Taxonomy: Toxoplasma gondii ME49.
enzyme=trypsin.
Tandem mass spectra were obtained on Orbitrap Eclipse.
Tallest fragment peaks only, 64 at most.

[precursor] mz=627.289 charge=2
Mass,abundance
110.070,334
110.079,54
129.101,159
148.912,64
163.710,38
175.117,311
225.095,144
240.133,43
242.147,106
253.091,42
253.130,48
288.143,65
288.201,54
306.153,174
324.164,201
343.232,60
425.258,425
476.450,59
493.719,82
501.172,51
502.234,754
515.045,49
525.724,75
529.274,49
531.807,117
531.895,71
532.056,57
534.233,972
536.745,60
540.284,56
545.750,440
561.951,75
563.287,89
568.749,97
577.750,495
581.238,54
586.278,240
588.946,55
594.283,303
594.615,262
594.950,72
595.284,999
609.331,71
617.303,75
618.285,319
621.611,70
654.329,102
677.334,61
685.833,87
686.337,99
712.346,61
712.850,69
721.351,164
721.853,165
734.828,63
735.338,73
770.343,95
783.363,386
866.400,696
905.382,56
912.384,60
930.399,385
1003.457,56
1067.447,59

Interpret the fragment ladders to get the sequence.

Precursor neutral mass is 1252.563 Da (m/z 627.289, charge state 2+).

With water plus a proton (19.018) as the starting point, the y ladder from the C-terminus reads:
y1 175.117: +156.099 = R
y2 288.201: +113.084 = L/I
y3 425.258: +137.057 = H
y4 540.284: +115.026 = D
y5 654.329: +114.045 = N
y6 783.363: +129.034 = E
y7 930.399: +147.036 = M(+15.99)
Intact peptide (MH+) less the final y ion: 323.17 = a gap, not read here

From these steps alone: [323.17]M(+15.99)ENDHLR. L is written for L/I.

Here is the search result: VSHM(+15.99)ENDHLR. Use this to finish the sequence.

VSH weighs 323.159, for the gap of 323.17.
The whole peptide comes to 1252.562 Da, against 1252.563 measured.

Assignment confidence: 99%
Labelled peaks: {"110.070": "immonium H", "175.117": "y1", "288.201": "y2", "306.153": "b3-H2O", "324.164": "b3", "425.258": "y3", "501.172": "internal SHM(+15.99)E", "502.234": "y8-CH4SO(2+)", "525.724": "y8-NH3(2+)", "534.233": "y8(2+)", "540.284": "y4", "545.750": "y9-CH4SO(2+)", "568.749": "y9-H2O(2+)", "577.750": "y9(2+)", "595.284": "p-CH4SO(2+)", "654.329": "y5", "783.363": "y6", "866.400": "y7-CH4SO", "912.384": "y7-H2O", "930.399": "y7", "1003.457": "y8-CH4SO"}